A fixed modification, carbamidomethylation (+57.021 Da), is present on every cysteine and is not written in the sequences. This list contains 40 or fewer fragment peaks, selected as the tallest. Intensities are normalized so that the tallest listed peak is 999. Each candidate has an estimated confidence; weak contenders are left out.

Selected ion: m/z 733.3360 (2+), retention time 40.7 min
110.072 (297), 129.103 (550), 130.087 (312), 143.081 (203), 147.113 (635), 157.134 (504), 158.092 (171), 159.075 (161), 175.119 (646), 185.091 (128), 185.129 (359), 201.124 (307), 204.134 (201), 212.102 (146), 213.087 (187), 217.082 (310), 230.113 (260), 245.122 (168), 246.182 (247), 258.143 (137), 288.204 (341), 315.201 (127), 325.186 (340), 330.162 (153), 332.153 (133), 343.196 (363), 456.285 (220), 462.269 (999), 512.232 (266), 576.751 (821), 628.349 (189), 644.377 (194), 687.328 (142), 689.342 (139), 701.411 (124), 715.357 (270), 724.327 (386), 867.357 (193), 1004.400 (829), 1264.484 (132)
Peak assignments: none
Sequence: no reliable match
Measured neutral mass: 1464.657 Da

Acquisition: Species listed for the study: Caenorhabditis elegans and Homo sapiens. The peptides result from digestion with trypsin. The measurements used Q Exactive HF as the mass spectrometer and HCD for fragmentation.